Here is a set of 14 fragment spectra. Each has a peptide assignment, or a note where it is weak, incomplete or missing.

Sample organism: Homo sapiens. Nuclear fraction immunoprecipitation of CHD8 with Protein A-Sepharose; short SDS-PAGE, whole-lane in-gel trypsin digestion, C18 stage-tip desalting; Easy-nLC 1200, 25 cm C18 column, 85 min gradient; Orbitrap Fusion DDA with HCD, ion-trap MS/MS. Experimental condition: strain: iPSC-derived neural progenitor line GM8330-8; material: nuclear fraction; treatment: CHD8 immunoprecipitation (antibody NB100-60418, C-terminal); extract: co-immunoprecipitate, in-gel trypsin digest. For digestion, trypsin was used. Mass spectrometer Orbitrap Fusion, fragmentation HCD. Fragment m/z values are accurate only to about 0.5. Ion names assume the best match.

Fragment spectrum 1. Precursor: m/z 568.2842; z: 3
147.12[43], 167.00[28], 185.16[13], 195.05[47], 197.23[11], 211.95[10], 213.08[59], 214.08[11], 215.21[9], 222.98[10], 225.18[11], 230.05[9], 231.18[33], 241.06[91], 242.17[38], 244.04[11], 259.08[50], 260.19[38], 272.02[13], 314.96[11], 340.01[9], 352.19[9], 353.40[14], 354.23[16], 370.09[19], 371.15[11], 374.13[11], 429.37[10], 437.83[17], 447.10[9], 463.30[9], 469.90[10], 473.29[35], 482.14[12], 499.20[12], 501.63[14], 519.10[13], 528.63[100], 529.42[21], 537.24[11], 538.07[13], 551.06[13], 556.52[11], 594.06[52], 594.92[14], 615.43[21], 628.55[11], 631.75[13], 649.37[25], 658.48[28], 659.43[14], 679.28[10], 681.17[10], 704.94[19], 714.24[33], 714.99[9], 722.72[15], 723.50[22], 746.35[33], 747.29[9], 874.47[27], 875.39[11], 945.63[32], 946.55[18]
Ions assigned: b2-H2O = 241.06, y10 2+ = 594.06, b2 = 259.08, y1 = 147.12, y2 = 260.19, y8 2+ = 473.29, a2 = 231.18, y6 = 746.35, y8 = 945.63, y11 2+ = 658.48, y7 = 874.47, b3-H2O = 370.09, y8 M+1 = 946.55, y7 2+ = 437.83, y12 2+ or b12 2+ = 722.72, b4-H2O = 499.20, y7 M+1 = 875.39, y6 M+1 = 747.29
Possible peptides:
1. Q(deam)EEELQAKDEELLK (98%)
Mass error: -0.1 ppm
Observed mass: 1701.831 Da

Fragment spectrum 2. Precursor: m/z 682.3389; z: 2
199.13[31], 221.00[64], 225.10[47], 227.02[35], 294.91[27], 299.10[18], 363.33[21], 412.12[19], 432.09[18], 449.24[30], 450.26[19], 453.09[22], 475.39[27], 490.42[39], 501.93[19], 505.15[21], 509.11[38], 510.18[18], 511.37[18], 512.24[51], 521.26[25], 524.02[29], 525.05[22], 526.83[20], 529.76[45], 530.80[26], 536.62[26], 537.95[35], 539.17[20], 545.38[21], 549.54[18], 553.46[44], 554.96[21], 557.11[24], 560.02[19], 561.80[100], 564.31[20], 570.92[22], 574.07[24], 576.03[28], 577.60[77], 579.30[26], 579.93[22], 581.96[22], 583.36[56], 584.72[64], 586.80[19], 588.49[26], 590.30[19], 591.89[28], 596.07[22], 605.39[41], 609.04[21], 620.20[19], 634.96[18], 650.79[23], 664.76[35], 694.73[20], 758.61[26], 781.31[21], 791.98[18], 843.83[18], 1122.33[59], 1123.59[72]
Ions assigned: y12 2+ = 561.80, y12 = 1122.33, b5 = 583.36, b2-NH3 = 225.10, y5 = 449.24, y9 = 781.31, y7-NH3 = 590.30
Possible peptides:
1. IKPEN(deam)SSSASTGGK (60%)
Observed mass: 1362.663 Da

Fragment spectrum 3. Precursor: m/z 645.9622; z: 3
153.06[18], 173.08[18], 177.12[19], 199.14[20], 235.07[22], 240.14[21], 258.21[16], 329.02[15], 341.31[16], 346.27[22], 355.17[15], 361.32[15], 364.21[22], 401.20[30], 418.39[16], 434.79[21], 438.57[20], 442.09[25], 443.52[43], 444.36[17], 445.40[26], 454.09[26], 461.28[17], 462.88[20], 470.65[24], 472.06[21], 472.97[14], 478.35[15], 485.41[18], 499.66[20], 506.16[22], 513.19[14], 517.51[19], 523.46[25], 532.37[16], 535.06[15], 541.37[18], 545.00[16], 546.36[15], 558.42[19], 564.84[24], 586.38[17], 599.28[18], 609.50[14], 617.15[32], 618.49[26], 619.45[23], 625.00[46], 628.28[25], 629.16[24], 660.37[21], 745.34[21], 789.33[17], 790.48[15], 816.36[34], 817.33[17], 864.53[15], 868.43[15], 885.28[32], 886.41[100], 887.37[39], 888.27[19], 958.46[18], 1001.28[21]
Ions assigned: y8 = 886.41, y8 2+ or b8-H2O 2+ = 443.52, y8 M+1 = 887.37, b7 = 816.36, b5 = 617.15, b3 = 401.20, y4 = 445.40, y3 = 346.27, y6 = 660.37, b6 = 745.34, y9 2+ = 517.51, b5-H2O = 599.28, y7 = 789.33, b7 M+1 = 817.33, a2 or y2-NH3 = 258.21, y5 = 546.36
Possible peptides:
1. ERN(deam)TDQASM(ox)PENTVAQK (80%)
2. ER(cit)NTDQASM(ox)PENTVAQK (15%)
Observed mass: 1934.865 Da

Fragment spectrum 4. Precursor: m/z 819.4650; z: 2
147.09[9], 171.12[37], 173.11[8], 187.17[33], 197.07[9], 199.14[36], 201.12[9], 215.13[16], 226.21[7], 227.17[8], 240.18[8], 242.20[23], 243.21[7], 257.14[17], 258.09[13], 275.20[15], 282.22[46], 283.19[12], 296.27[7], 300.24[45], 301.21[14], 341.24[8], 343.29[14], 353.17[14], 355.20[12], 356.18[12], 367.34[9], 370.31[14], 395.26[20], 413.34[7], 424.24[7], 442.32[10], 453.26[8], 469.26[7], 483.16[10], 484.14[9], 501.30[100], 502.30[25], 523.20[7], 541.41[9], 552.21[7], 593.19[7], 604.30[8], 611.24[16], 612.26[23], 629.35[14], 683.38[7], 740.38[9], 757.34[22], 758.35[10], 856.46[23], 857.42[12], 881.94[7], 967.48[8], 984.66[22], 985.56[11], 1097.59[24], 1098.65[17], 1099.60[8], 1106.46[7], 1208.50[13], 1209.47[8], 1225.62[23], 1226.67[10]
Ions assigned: y4 = 501.30, b3-H2O = 282.22, b3 = 300.24, a2 = 171.12, b2 = 199.14, y4 M+1 = 502.30, y9 = 1097.59, y7 = 856.46, y5-NH3 = 612.26, y10 = 1225.62, y6 = 757.34, y8 = 984.66, b4-H2O = 395.26, y2-H2O = 257.14, y9 M+1 = 1098.65, y5-H2O = 611.24, y2 = 275.20, y5 = 629.35, y7 M+1 = 857.42, y8 M+1 = 985.56, y10 M+1 = 1226.67, y6 M+1 = 758.35, y6-NH3 = 740.38, b5 = 541.41, y1 = 147.09, y8-NH3 = 967.48, b4 = 413.34, b5-H2O = 523.20
Possible peptides:
1. VVTIQLQVQQPQ(deam)QK (95%)
Mass error: +0.4 ppm
Observed mass: 1636.915 Da

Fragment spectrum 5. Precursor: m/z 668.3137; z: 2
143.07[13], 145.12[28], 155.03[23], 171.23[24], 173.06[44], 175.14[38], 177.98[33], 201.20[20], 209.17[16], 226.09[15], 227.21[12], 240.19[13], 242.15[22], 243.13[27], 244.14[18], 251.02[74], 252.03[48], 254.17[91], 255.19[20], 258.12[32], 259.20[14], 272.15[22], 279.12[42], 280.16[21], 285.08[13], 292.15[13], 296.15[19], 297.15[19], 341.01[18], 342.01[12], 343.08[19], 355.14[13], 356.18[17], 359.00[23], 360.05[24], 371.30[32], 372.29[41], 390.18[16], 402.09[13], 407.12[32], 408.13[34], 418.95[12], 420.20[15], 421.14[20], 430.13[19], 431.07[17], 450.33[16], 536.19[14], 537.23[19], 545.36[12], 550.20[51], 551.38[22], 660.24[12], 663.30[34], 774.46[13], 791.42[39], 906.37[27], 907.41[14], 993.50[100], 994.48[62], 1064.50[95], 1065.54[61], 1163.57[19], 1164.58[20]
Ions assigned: y8 = 993.50, y9 = 1064.50, b3-H2O = 254.17, y8 M+1 = 994.48, y9 M+1 = 1065.54, y4 = 550.20, b2 = 173.06, y6 = 791.42, y1 = 175.14, y5 = 663.30, a2 = 145.12, y7 = 906.37, b2-H2O = 155.03, y4 M+1 = 551.38, b3 = 272.15, y3 = 421.14, b4 = 343.08, b5 = 430.13, y10 = 1163.57, y7 M+1 = 907.41, b6 = 545.36
Possible peptides:
1. ATVASDQIEMN(deam)R (95%)
Mass error: -0.6 ppm
Observed mass: 1334.613 Da

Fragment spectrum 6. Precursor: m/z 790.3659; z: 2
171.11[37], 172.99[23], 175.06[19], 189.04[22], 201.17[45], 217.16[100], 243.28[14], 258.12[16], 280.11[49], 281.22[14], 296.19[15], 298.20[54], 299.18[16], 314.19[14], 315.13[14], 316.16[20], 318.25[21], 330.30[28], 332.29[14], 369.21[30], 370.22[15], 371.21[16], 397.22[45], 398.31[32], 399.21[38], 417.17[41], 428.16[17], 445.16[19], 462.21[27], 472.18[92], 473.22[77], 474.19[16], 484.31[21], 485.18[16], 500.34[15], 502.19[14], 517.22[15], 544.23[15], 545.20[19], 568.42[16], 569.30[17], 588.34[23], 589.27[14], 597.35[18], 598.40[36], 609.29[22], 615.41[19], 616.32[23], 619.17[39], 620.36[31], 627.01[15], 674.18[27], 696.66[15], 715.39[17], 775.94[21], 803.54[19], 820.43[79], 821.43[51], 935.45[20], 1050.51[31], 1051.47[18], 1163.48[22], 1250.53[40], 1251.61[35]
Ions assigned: b2 = 217.16, y6 = 820.43, y6 M+1 = 821.43, b4 = 417.17, y10 = 1250.53, b4-H2O = 399.21, y10 M+1 = 1251.61, y8 = 1050.51, b3 = 330.30, y3 = 462.21, y4 = 609.29, y9 = 1163.48, a2 = 189.04, y7 = 935.45, y3-NH3 = 445.16, y8 M+1 = 1051.47, y2-H2O = 258.12, a5 = 502.19
Possible peptides:
1. TDISLDDPNFWQ(deam)K (98%)
Mass error: -1.9 ppm
Observed mass: 1578.717 Da

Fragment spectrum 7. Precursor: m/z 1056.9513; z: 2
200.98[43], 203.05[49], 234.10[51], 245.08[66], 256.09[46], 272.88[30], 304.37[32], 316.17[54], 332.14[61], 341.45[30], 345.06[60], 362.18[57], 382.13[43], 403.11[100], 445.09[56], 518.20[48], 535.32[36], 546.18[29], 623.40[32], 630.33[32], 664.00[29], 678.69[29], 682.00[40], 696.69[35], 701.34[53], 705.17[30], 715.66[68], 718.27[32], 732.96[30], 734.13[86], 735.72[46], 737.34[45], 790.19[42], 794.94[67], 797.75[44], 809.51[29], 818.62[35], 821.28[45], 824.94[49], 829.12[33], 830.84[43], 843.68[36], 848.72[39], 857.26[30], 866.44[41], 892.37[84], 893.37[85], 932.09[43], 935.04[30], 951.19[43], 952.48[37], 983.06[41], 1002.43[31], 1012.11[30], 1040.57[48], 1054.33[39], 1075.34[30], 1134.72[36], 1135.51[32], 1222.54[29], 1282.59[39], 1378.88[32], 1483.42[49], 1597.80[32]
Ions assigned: y6 = 734.13, y8 = 892.37, y3 = 362.18, b4 = 445.09, b3 = 316.17, y2 = 234.10, y13 = 1483.42, b2 = 200.98, y11 = 1282.59, y14 = 1597.80, b6 = 630.33, b10-H2O = 1075.34
Possible peptides:
1. ISDEANSNFN(deam)QGTENEQSK (55%)
2. ISDEANSNFNQ(deam)GTENEQSK (20%)
3. ISDEANSNFNQGTEN(deam)EQSK (10%)
Observed mass: 2111.888 Da

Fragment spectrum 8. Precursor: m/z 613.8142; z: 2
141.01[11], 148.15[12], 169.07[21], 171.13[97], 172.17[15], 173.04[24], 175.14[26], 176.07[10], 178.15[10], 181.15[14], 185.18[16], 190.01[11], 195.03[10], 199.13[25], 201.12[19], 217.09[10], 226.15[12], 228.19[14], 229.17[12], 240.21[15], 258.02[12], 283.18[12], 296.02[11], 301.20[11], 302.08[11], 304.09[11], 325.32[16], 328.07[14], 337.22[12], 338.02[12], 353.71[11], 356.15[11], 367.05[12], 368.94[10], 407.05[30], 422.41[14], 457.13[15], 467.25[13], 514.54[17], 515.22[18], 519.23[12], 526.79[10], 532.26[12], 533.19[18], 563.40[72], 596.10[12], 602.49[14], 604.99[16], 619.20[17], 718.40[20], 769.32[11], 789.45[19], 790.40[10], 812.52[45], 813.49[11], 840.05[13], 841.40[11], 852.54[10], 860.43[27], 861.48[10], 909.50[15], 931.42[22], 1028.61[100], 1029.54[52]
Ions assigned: y10 = 1028.61, a2 = 171.13, y11 2+ = 563.40, y10 M+1 = 1029.54, y8 = 860.43, y1 = 175.14, b2 = 199.13, y9 = 931.42, y6 = 718.40, y7 = 789.45, y5 = 619.20, precursor-H2O 2+ = 604.99, b2-H2O = 181.15, y4 = 532.26, y2 = 304.09, y8 M+1 = 861.48, y7 M+1 = 790.40
Possible peptides:
1. TPPAAAVSPMQ(deam)R (98%)
Mass error: +1.1 ppm
Observed mass: 1225.614 Da

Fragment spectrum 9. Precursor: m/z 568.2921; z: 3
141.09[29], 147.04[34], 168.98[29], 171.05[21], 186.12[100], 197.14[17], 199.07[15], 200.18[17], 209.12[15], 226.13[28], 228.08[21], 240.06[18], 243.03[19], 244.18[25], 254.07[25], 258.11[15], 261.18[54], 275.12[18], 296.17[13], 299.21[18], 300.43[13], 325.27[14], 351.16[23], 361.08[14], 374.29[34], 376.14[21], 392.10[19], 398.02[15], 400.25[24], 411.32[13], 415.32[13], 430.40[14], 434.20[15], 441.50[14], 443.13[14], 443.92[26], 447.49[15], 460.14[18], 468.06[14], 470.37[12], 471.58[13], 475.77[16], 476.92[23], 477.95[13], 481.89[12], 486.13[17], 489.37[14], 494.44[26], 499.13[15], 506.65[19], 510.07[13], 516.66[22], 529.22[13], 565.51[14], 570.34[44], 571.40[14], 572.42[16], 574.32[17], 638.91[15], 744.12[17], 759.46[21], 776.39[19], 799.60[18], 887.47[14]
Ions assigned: b2 = 186.12, y2 = 261.18, y1 = 147.04, b7 2+ or a4 = 400.25, y9 2+ = 516.66, y13 2+ = 759.46, y3 = 376.14, y7 = 776.39, b3 = 299.21, y4-NH3 = 460.14, y10 2+ = 574.32
Possible peptides:
1. ANLEKN(deam)KQGLETDNK (90%)
2. ANLEKNKQ(deam)GLETDNK (5%)
Mass error: +0.7 ppm
Observed mass: 1701.854 Da

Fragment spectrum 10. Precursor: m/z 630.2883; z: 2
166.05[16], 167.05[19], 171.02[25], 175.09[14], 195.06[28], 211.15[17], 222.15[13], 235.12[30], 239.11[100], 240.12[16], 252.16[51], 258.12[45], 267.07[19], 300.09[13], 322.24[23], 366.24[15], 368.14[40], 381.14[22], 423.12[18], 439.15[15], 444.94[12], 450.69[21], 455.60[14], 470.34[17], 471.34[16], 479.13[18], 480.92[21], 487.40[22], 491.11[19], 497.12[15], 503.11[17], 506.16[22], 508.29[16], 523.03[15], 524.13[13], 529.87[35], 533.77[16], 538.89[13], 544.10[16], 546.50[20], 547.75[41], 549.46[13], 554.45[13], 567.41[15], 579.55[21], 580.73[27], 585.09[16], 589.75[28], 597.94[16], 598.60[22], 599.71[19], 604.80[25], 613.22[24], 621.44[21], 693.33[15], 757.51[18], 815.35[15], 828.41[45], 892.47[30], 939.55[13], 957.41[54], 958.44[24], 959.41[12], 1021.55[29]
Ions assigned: b2 = 239.11, b3 = 368.14, y7 = 892.47, y8 = 1021.55, y2 = 322.24, precursor-H2O 2+ = 621.44, a2 = 211.15, b4 = 439.15, b5 = 567.41, y5 = 693.33, y1 = 175.09
Possible peptides:
1. THEAQIQ(deam)EM(ox)R (95%)
Mass error: +0.7 ppm
Observed mass: 1258.562 Da

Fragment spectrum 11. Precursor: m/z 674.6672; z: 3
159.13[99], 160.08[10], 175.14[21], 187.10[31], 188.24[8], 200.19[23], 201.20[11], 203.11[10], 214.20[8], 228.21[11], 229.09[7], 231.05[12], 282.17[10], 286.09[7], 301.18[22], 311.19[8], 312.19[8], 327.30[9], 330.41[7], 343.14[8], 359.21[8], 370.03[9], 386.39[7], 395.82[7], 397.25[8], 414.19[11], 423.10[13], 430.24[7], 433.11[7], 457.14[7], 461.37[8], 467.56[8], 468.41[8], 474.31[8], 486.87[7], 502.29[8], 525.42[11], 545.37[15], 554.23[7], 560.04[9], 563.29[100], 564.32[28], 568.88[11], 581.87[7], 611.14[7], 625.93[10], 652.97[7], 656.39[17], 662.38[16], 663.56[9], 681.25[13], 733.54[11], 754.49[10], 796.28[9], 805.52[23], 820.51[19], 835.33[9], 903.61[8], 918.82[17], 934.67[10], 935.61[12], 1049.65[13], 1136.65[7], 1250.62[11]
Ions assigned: y4 = 563.29, a2 = 159.13, b2 = 187.10, y4 M+1 = 564.32, b3 = 301.18, y1 = 175.14, y7 = 820.51, y16 2+ = 918.82, y5 = 662.38, y4-H2O = 545.37, y9 = 1049.65, y8 = 935.61, y10 2+ = 568.88, y11 = 1250.62, y9 2+ = 525.42, b4 = 414.19, y6 = 733.54, y11 2+ = 625.93, y13 2+ or b7-H2O = 754.49, y4 2+ = 282.17, y5 M+1 = 663.56, y8 2+ = 468.41, b4-NH3 = 397.25, y10 = 1136.65
Possible peptides:
1. SVNLTEQNSNN(deam)SAVPYKR (65%)
2. SVNLTEQNSN(deam)NSAVPYKR (35%)
Observed mass: 2020.980 Da

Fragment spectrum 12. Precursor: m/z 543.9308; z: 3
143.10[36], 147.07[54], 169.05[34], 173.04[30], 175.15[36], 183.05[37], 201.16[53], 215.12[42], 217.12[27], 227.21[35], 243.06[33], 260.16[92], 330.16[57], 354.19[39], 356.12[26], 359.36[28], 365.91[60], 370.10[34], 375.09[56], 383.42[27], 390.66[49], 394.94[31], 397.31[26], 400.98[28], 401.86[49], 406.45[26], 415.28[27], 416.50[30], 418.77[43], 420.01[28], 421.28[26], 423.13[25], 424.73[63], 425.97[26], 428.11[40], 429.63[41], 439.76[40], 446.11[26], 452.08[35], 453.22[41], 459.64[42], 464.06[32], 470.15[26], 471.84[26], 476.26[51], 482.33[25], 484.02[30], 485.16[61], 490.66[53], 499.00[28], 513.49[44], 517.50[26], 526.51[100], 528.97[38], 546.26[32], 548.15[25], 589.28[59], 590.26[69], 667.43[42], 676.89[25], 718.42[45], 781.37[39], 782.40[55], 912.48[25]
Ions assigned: y2 = 260.16, y10 2+ = 590.26, y5 = 589.28, y3 = 375.09, y1 = 147.07, b2 = 201.16, y4 = 476.26, y6 = 718.42, b6 = 667.43, y11 3+ = 439.76, b7 = 781.37, a2 = 173.04, a4 = 423.13, b12-H2O 2+ = 676.89, b5-H2O = 548.15, y8 2+ = 482.33, b8 = 912.48
Possible peptides:
1. AQ(deam)LHDTNMELTDLK (90%)
2. AQLHDTN(deam)MELTDLK (5%)
Mass error: -0.6 ppm
Observed mass: 1628.771 Da

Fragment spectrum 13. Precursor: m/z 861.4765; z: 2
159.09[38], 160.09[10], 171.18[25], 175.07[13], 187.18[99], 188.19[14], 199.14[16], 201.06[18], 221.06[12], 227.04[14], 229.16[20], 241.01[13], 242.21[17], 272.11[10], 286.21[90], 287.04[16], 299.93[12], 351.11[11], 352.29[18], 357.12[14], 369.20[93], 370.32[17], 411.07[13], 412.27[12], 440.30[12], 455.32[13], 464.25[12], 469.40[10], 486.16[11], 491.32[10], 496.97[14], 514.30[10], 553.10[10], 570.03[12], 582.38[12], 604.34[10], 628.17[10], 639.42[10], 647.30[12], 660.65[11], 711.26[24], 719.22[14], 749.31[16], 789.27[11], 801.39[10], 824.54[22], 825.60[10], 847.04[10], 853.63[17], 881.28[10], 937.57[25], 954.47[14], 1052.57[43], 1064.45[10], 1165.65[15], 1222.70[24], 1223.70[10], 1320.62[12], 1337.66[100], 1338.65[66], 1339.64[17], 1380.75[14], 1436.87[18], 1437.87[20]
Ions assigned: none
Possible peptides: unknown
Observed mass: 1720.938 Da

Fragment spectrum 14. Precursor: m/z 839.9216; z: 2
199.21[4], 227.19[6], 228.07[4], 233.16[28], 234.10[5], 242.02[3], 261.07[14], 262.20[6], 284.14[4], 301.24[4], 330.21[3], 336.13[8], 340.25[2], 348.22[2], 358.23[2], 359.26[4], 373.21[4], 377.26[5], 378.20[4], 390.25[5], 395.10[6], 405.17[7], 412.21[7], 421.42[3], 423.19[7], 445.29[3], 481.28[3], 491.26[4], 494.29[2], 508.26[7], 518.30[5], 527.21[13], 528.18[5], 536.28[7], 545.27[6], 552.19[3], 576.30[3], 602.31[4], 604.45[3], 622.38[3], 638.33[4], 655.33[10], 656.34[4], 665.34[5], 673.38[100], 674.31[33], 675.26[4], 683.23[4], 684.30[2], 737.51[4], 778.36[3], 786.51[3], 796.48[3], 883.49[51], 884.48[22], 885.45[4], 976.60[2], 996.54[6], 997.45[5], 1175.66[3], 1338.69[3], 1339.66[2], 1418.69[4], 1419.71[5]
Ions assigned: y6 = 673.38, y8 = 883.49, y6 M+1 = 674.31, a2 = 233.16, y8 M+1 = 884.48, b2 = 261.07, a6 or y6-H2O = 655.33, y2 = 262.20, y9 = 996.54, b6-H2O = 665.34, y3 = 390.25, y9 M+1 = 997.45, y13 M+1 = 1419.71, y13 = 1418.69, b6 = 683.23, y3-NH3 = 373.21, y7 = 786.51, y5 = 576.30, b7-H2O = 778.36, b3-H2O = 330.21, b4-H2O = 445.29, b7 = 796.48, b3 = 348.22, b6 M+1 = 684.30
Possible peptides:
1. FLSN(deam)GYIPIPGQ(deam)QDK (90%)
2. FLSN(deam)GYIPIPGQQ(deam)DK (10%)
Mass error: +2.2 ppm
Observed mass: 1677.829 Da